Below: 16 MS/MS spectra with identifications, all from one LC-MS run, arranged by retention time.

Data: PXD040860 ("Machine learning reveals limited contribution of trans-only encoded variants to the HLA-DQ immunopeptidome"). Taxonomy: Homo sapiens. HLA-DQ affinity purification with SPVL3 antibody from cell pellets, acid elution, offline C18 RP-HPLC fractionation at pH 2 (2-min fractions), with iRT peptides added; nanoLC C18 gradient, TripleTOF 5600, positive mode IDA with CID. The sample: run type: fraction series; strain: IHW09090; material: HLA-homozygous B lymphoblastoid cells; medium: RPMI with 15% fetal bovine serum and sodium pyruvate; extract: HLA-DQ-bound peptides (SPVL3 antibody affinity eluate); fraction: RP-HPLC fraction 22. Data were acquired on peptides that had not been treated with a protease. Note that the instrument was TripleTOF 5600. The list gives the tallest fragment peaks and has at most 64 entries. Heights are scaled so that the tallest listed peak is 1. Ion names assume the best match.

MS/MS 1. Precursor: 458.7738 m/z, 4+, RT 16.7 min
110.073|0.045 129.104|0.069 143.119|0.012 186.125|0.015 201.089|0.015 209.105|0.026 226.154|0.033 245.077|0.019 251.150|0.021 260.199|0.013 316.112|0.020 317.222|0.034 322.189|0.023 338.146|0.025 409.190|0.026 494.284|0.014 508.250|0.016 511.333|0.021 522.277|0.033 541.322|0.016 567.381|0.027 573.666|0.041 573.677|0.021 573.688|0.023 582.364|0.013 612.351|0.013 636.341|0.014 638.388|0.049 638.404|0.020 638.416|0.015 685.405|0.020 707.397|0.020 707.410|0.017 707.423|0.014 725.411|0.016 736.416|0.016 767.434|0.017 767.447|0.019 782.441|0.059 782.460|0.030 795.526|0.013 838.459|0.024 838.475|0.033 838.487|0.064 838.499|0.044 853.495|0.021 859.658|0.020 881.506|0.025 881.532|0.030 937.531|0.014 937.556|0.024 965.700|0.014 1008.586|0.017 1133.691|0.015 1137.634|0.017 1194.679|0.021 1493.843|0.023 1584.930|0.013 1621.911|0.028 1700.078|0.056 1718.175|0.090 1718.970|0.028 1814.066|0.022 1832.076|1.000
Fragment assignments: y2 +KL at 260.199, y3 +G at 317.222, y6 +AHL at 638.404, y7 +E at 767.447, y8 +A at 838.475, y9 +V at 937.556, y10 +A at 1008.586, y11 +E at 1137.634, y14 +KLD at 1493.843, y15 +K at 1621.911, y15^3 at 541.322, y16 +P at 1718.970, y16^3 at 573.666, b11 at 1194.679, precursor at 1832.076, Imm-H at 110.073
Interpretation: LPKKLDEAVAEAHLGKL
ID confidence: 90%
Other contenders: n/a
Calculated monoisotopic mass: 1831.0567 Da; Precursor error: +5.1 ppm; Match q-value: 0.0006

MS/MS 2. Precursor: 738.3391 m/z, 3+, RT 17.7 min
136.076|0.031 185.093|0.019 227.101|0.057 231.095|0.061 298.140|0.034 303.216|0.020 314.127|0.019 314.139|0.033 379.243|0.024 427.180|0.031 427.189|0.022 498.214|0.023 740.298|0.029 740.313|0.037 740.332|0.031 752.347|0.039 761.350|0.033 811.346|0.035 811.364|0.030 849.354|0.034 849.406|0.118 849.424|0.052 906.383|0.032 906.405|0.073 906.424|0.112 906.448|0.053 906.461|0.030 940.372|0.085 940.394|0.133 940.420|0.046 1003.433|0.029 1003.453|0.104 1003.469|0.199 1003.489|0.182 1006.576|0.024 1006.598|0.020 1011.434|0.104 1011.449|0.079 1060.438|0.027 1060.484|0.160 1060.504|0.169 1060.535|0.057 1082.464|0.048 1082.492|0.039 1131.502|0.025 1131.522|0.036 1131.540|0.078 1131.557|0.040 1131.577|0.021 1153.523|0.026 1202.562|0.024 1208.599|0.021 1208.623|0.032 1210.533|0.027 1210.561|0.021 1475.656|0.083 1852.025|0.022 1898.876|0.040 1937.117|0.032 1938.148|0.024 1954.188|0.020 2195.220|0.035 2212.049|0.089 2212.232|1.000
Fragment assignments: y11 at 1202.562, b2 +EP at 227.101, b3 +S at 314.139, b5 +PS at 498.214, b9 at 940.394, b10 +A at 1011.434, Imm-Y at 136.076
Interpretation: EPSPSEEPSASEEPYTPSPPV
ID confidence: 90%
Other contenders: n/a
Calculated monoisotopic mass: 2211.9696 Da; Precursor error: +11.7 ppm; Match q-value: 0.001

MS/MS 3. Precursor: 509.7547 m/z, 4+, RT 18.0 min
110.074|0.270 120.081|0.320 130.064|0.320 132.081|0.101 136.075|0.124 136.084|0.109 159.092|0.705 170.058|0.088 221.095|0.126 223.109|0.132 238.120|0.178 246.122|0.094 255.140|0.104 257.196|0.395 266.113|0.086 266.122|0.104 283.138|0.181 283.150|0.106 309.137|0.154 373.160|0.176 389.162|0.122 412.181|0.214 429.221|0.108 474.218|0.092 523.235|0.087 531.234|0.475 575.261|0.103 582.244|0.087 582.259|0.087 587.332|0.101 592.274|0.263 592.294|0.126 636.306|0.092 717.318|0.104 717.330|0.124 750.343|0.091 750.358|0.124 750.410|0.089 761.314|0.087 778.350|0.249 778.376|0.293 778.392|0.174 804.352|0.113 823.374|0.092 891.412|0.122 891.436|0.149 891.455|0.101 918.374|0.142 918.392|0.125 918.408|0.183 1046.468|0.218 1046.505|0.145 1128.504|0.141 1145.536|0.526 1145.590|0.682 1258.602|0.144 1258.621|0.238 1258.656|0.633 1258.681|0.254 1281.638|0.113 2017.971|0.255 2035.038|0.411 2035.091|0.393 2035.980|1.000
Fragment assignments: y2 +FG at 223.109, y4 +HN at 474.218, y5 +G at 531.234, y5^2 at 266.122, y6 +W at 717.318, y7 +S at 804.352, y8 +N at 918.392, y9 +K at 1046.468, y10 +V at 1145.536, y11 +L at 1258.621, b5 at 592.274, b6 +W at 778.350, b7 +L at 891.436, y10-NH3 at 1128.504, b3-NH3 at 283.138, b4-NH3 at 412.181, b6-NH3 at 761.314, a6 at 750.358, precursor at 2035.980, Imm-H at 110.074, Imm-F at 120.081, Imm-Y at 136.075, Imm-W at 159.092
Interpretation: NGKEYWLVKNSWGHNFG
ID confidence: 90%
Other contenders: n/a
Calculated monoisotopic mass: 2034.9700 Da; Precursor error: +9.6 ppm; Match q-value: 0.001

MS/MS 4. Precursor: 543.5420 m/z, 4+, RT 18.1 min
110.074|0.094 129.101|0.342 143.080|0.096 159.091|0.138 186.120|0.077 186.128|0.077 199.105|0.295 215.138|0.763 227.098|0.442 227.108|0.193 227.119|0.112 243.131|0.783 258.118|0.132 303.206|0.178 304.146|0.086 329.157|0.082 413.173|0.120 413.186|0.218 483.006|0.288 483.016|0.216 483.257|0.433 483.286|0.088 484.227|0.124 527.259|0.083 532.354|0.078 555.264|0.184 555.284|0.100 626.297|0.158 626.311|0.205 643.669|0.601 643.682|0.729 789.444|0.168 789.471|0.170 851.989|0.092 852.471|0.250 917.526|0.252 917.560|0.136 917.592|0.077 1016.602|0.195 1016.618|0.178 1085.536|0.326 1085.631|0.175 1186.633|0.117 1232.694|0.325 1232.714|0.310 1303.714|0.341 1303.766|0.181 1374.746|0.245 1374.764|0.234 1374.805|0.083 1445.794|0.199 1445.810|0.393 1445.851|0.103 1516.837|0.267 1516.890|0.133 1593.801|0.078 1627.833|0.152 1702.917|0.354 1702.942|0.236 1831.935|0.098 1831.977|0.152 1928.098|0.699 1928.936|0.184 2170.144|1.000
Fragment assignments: y3 +GKV at 303.206, y5 +TK at 532.354, y7 +EQ at 789.444, y8 +K at 917.526, y9 +V at 1016.602, y11 +SE at 1232.694, y12 +A at 1303.714, y13 +A at 1374.764, y14 +A at 1445.794, y15 +A at 1516.837, y16 +W at 1702.917, y17 +E at 1831.935, y18^3 +P at 643.669, y18^4 at 483.006, b2 +LE at 243.131, a2 at 215.138, Imm-W at 159.091, y18^4+i at 483.257
Interpretation: LEPEWAAAASEVKEQTKGKV
ID confidence: 99%
Other contenders: n/a
Calculated monoisotopic mass: 2170.1270 Da; Precursor error: +5.5 ppm; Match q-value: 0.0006

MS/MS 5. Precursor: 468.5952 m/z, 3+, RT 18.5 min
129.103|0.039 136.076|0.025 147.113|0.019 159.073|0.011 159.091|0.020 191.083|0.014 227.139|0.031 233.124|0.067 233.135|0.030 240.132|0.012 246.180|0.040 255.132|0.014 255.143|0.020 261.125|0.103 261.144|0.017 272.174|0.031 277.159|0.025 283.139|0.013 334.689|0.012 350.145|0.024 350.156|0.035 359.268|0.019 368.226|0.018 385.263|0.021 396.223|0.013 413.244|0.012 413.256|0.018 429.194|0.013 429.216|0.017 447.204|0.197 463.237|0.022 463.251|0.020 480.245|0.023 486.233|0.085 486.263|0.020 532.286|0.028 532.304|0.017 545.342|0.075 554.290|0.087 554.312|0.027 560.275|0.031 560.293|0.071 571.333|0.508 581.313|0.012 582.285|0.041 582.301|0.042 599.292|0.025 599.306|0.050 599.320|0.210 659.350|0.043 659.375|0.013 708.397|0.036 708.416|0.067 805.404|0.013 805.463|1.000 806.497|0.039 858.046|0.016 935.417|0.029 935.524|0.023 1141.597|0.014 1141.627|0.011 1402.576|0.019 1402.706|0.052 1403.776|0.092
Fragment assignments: y1 +K at 147.113, y2 +V at 246.180, y3 +I at 359.268, y4 +W at 545.342, y5 +Y at 708.416, y6 +P at 805.463, b4 at 429.216, b5 +G at 486.233, b6 +I at 599.320, y1-H2O at 129.103, b6-H2O at 581.313, b6-NH3 at 582.285, precursor at 1403.776, PY internal at 261.125, KNGI internal at 413.256, PYW internal at 447.204, YWI internal at 463.237, IPYW internal at 560.293, Imm-Y at 136.076, Imm-W at 159.091
Interpretation: GEKNGIPYWIVK
ID confidence: 99%
Other contenders: n/a
Calculated monoisotopic mass: 1402.7609 Da; Precursor error: +2.1 ppm; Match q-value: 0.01

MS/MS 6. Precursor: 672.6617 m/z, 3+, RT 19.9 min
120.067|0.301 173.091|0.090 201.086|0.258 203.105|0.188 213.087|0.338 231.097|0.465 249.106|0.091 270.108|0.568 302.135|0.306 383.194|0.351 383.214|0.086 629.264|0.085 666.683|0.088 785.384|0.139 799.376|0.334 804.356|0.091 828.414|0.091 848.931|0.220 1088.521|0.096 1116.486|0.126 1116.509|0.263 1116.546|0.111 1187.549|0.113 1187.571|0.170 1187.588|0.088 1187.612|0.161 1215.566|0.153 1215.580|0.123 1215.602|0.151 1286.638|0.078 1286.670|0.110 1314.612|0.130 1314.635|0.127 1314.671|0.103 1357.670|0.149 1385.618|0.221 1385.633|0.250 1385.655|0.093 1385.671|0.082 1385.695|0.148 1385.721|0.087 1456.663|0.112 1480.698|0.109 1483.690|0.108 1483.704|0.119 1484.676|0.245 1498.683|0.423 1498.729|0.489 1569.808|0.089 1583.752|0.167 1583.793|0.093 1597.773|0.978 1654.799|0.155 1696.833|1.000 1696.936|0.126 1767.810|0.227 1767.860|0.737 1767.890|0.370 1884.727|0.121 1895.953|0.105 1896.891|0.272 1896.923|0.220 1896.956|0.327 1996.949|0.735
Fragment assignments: y1 +T at 120.067, y2 +E at 249.106, b4 at 383.194, b14 at 1498.683, b15 +V at 1597.773, b15^2 at 799.376, b16 +V at 1696.833, b16^2 at 848.931, b17 +A at 1767.860, b18 +E at 1896.923, y2-H2O at 231.097, y3-H2O at 302.135, b14-H2O at 1480.698, PGD internal at 270.108
Interpretation: LPGDPFDNSSRPSQVVAET
ID confidence: 90%
Other contenders: n/a
Calculated monoisotopic mass: 2014.9596 Da; Precursor error: +1.8 ppm; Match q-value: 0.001

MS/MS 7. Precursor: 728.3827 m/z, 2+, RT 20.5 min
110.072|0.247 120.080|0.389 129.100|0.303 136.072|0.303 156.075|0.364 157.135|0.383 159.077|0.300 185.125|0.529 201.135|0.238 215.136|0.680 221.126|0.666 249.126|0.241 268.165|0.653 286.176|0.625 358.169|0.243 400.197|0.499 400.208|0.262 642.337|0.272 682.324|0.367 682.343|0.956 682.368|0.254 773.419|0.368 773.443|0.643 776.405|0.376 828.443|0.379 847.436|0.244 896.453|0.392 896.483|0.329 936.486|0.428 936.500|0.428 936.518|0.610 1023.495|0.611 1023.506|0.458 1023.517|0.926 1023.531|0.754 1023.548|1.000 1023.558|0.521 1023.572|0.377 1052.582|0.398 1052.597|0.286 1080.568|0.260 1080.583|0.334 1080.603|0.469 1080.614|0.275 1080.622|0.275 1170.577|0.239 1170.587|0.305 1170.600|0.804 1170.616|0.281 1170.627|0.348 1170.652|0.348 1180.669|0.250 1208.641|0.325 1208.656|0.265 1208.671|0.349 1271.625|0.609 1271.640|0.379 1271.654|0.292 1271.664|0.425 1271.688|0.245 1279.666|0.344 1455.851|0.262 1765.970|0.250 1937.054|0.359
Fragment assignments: y8 at 773.419, y9 +Y at 936.486, y10 +S at 1023.517, y11 +F at 1170.587, y12 +T at 1271.640, b2 +AL at 185.125, b3 +T at 286.176, b8 at 896.453, b10 +AL at 1080.583, b11 +Q at 1208.641, b12 +A at 1279.666, y2-H2O at 159.077, y4-H2O at 358.169, b3-H2O at 268.165, a2 at 157.135, a10 at 1052.582, Imm-F at 120.080
Interpretation: ALTFSYGRALQASA
ID confidence: 99%
Other contenders: n/a
Calculated monoisotopic mass: 1454.7518 Da; Precursor error: -0.6 ppm; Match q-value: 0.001

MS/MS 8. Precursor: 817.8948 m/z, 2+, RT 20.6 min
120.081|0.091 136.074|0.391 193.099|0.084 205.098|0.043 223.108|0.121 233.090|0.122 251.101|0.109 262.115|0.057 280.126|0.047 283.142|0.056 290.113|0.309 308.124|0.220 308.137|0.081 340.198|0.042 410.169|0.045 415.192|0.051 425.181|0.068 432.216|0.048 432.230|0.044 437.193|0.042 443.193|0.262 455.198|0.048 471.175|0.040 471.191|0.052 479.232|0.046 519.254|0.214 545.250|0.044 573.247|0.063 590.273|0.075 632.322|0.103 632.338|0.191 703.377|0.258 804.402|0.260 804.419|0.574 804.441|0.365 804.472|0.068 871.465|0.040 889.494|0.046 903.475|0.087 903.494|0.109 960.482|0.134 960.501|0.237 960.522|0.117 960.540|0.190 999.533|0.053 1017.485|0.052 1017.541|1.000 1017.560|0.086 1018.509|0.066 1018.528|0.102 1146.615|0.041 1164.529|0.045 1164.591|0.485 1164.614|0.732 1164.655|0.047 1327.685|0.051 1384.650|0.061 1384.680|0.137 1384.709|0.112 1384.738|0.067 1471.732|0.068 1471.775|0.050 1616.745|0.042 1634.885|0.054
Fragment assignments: y3 +REQ at 432.216, y4 +S at 519.254, y5 +L at 632.338, y6 +A at 703.377, y7 +T at 804.419, y8 +V at 903.494, y9 +G at 960.501, y10 +G at 1017.541, y11 +F at 1164.591, y12 +Y at 1327.685, y13 +G at 1384.680, y14 +S at 1471.732, b2 +YS at 251.101, b3 +G at 308.124, b4 +Y at 471.191, y3-NH3 at 415.192, y10-H2O at 999.533, b2-H2O at 233.090, b3-H2O at 290.113, a2 at 223.108, a3 at 280.126, a4 at 443.193, FG internal at 205.098, GYFG internal at 425.181, Imm-F at 120.081, Imm-Y at 136.074
Interpretation: YSGYFGGVTALSREQ
ID confidence: 99%
Other contenders: n/a
Calculated monoisotopic mass: 1633.7736 Da; Precursor error: +0.9 ppm; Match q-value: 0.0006

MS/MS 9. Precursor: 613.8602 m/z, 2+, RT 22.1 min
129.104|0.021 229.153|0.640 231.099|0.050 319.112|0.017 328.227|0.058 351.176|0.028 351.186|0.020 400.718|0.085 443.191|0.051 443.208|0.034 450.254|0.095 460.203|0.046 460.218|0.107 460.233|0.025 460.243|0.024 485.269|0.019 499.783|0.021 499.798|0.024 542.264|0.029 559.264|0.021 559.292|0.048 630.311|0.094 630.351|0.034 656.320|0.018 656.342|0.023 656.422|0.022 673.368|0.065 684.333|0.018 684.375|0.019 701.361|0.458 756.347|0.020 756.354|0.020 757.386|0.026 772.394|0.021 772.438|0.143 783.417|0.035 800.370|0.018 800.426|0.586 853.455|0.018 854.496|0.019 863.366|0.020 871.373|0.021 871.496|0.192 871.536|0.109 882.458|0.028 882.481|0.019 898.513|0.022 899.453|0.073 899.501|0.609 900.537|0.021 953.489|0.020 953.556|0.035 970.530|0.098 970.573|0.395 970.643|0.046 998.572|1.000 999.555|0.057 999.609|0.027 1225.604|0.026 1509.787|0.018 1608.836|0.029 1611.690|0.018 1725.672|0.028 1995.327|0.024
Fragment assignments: y2 +PI at 229.153, y3 +V at 328.227, b4 at 460.218, b5 +V at 559.292, b6 +A at 630.311, b7 +A at 701.361, b7^2 at 351.186, b8 +V at 800.426, b8^2 at 400.718, b9 +V at 899.501, b9^2 at 450.254, b10 +V at 998.572, b10^2 at 499.783, b4-NH3 at 443.191, b5-NH3 at 542.264, b7-NH3 at 684.333, b8-NH3 at 783.417, b9-NH3 at 882.458, a7 at 673.368, a8 at 772.438, a10 at 970.573
Interpretation: RSTDVAAVVVPI
ID confidence: 99%
Other contenders: n/a
Calculated monoisotopic mass: 1225.7030 Da; Precursor error: +2.3 ppm; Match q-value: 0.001

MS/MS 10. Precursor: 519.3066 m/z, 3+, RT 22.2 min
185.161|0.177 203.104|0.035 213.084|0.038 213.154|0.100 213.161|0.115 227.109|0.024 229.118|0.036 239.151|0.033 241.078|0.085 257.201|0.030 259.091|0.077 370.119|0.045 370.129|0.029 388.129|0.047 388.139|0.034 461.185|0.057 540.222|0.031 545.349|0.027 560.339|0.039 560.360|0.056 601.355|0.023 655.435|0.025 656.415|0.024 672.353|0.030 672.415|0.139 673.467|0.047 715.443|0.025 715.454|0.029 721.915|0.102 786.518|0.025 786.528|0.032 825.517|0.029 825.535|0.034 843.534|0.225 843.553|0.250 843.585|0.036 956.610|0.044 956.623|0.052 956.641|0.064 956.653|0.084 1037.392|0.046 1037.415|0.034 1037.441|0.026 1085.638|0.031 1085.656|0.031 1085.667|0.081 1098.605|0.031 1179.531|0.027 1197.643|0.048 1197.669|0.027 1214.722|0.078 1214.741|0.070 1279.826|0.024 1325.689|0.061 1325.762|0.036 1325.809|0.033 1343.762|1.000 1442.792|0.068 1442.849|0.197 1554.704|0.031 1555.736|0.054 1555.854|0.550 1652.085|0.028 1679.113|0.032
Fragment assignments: y5 at 560.360, y7 +II at 786.518, y8 +G at 843.534, y9 +L at 956.623, y10 +E at 1085.667, y11 +E at 1214.722, y12 +E at 1343.762, y13 +V at 1442.849, y13^2 at 721.915, b2 +IV at 213.161, y6-H2O at 655.435, y6-NH3 at 656.415, y8-H2O at 825.535, y11-NH3 at 1197.669, y12-H2O at 1325.762, VE internal at 229.118, EE internal at 259.091, EEE internal at 388.139
Interpretation: IVEEELGIISRAVK
ID confidence: 99%
Other contenders: n/a
Calculated monoisotopic mass: 1554.8981 Da; Precursor error: -0.1 ppm; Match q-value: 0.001

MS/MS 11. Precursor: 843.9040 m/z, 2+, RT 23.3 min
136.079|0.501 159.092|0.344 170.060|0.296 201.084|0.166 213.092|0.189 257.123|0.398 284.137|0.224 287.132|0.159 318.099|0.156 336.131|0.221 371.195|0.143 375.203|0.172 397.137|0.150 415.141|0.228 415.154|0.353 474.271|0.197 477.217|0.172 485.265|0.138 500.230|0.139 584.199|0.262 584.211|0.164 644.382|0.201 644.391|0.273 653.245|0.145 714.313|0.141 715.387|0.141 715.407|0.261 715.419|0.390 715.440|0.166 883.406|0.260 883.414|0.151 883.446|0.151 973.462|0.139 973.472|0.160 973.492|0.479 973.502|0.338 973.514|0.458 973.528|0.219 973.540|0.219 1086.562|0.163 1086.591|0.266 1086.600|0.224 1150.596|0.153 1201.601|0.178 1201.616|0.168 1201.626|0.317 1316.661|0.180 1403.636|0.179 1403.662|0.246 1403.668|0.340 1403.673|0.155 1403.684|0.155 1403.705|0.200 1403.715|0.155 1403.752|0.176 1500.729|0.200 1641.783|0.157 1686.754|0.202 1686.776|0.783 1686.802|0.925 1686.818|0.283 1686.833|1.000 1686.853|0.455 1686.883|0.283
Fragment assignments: y3 +ARE at 375.203, y4 +V at 474.271, y6 +GI at 644.382, y7 +A at 715.407, y9 +EE at 973.492, y10 +I at 1086.591, y11 +D at 1201.601, y12 +D at 1316.661, y13 +S at 1403.662, y14 +P at 1500.729, b2 +WP at 284.137, b6 at 714.313, y2-NH3 at 287.132, precursor at 1686.802, Imm-W at 159.092
Interpretation: WPSDDIEEAGIVARE
ID confidence: 99%
Other contenders: n/a
Calculated monoisotopic mass: 1685.7897 Da; Precursor error: +2.2 ppm; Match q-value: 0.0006

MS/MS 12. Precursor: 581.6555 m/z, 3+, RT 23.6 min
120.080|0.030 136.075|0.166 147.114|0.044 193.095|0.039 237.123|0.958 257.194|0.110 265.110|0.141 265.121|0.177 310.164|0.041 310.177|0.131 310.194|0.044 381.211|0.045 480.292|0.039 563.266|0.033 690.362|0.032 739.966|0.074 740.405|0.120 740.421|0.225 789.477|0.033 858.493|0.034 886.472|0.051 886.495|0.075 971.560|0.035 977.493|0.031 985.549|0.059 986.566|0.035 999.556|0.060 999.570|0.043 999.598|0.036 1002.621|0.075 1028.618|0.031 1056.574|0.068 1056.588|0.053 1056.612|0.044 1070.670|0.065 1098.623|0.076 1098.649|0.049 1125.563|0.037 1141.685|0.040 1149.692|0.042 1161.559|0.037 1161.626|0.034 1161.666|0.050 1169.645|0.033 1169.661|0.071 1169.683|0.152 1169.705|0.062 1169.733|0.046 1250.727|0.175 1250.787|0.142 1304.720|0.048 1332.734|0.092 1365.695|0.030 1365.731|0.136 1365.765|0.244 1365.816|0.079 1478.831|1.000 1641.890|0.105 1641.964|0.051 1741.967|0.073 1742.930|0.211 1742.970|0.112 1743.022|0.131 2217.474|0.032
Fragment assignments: y1 +K at 147.114, y2 +Y at 310.177, y3 +A at 381.211, y7 at 789.477, y9 +GR at 1002.621, y10 +F at 1149.692, y11 +T at 1250.727, y12 +D at 1365.765, y13 +L at 1478.831, y14 +Y at 1641.890, b2 +TY at 265.121, a2 at 237.123, Imm-F at 120.080, Imm-Y at 136.075
Interpretation: TYLDTFGRPVIVAYK
ID confidence: 99%
Other contenders: n/a
Calculated monoisotopic mass: 1741.9403 Da; Precursor error: +2.5 ppm; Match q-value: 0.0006

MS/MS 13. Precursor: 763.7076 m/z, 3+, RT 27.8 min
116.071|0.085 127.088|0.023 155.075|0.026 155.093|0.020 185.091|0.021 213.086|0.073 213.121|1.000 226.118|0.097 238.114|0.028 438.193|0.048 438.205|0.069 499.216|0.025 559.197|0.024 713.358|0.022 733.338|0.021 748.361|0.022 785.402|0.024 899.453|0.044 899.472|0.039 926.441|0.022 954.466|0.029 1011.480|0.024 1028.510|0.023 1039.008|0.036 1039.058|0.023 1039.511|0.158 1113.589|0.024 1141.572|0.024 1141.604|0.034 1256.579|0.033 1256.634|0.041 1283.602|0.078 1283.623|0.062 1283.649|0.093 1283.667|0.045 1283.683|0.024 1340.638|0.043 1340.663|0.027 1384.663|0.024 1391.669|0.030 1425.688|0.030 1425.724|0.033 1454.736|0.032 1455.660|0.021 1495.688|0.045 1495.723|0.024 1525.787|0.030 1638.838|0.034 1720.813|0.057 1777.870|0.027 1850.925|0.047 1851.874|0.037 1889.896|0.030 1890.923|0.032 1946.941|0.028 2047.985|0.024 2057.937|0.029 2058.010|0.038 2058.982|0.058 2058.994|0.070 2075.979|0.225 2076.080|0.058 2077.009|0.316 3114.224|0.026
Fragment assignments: y1 +P at 116.071, y2 +P at 213.121, y18 at 1851.874, y18^2 at 926.441, b3 +GPA at 226.118, b5 +PD at 438.193, b14 at 1391.669, b17 +TLD at 1720.813, b18 +G at 1777.870, b19 +I at 1890.923, b21 +GE at 2077.009, b21^2 at 1039.008, b21-H2O at 2058.982, a2 at 127.088, PS internal at 185.091, PD internal at 213.086, PSAQD internal at 499.216
Interpretation: GPAPDPSAQDELGRTLDGIGEPP
ID confidence: 90%
Other contenders: n/a
Calculated monoisotopic mass: 2288.0921 Da; Precursor error: +3.9 ppm; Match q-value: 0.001

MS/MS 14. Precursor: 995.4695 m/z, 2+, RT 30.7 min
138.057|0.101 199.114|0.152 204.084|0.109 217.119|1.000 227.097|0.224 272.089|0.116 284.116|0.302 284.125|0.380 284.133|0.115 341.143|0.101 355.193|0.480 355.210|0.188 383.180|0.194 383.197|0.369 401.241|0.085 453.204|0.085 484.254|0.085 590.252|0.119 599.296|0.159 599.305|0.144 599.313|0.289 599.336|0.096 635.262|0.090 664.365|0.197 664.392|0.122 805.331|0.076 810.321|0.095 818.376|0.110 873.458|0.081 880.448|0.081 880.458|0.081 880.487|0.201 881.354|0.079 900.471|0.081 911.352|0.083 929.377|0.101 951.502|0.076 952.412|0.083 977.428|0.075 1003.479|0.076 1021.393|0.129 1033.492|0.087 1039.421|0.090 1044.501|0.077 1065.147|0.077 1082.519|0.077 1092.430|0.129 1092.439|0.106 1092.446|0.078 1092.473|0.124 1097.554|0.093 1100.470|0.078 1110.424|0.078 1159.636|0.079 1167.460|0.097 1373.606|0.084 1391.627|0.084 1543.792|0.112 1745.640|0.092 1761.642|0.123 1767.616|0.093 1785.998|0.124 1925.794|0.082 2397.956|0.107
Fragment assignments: y2 +PT at 217.119, y6 at 599.305, y9 +PAI at 880.487, y10 +A at 951.502, b7 at 810.321, b8 +A at 881.354, b10 +AS at 1039.421, b14 at 1391.627, y4-H2O at 355.193, b3-H2O at 272.089, b10-H2O at 1021.393, b11-H2O at 1092.446, b14-H2O at 1373.606, PEG internal at 284.125
Interpretation: DSSYLDEAASAPAIPEGVPT
ID confidence: 90%
Other contenders: n/a
Calculated monoisotopic mass: 1988.9215 Da; Precursor error: +1.5 ppm; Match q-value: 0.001

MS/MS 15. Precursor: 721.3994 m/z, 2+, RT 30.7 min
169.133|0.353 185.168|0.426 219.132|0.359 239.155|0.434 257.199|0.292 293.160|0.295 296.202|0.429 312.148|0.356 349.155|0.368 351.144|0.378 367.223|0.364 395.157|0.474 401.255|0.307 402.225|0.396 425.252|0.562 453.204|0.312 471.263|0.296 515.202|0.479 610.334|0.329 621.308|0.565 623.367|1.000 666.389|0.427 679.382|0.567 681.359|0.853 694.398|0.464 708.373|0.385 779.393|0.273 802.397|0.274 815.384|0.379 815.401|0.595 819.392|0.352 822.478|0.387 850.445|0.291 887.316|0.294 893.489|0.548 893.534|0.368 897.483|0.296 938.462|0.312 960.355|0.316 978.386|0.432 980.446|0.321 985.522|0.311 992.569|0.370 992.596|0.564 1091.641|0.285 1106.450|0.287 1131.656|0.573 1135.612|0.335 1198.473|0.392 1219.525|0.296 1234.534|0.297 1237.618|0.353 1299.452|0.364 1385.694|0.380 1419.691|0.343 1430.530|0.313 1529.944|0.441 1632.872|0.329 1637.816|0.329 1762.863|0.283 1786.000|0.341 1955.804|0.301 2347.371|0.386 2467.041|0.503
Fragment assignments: b6 at 623.367, b9 +AAG at 822.478, b11 +AV at 992.569, b12 +V at 1091.641, a2 at 185.168
Interpretation: LVDPVVAAGAVVTSSG
ID confidence: 90%
Other contenders: n/a
Calculated monoisotopic mass: 1440.7824 Da; Precursor error: +1.3 ppm; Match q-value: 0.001

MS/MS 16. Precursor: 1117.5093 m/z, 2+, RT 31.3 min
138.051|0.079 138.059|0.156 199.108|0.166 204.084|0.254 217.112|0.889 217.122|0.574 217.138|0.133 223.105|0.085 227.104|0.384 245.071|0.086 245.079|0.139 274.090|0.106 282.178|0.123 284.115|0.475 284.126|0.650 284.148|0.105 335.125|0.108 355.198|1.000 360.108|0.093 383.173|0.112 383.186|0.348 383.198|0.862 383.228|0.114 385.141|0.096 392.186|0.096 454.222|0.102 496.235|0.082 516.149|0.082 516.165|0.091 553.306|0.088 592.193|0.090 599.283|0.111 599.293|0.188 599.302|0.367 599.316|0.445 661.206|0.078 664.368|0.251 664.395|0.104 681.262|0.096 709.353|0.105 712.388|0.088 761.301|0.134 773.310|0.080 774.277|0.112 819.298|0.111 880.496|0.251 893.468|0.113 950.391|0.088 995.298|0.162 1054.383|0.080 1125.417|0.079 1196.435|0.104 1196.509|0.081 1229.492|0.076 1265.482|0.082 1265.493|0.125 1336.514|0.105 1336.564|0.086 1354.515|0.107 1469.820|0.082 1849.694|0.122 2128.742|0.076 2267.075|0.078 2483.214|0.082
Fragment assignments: y2 +PT at 217.122, y6 at 599.302, y7 +I at 712.388, b2 +DE at 245.079, b3 +D at 360.108, b9 at 1054.383, b10 +A at 1125.417, b11 +A at 1196.435, b13 +SA at 1354.515, y2-H2O at 199.108, y4-H2O at 355.198, b5-H2O at 516.165, b12-H2O at 1265.482, b13-H2O at 1336.514, PEG internal at 284.126
Interpretation: DEDSSYLDEAASAPAIPEGVPT
ID confidence: 90%
Other contenders: n/a
Calculated monoisotopic mass: 2232.9910 Da; Precursor error: +5.8 ppm; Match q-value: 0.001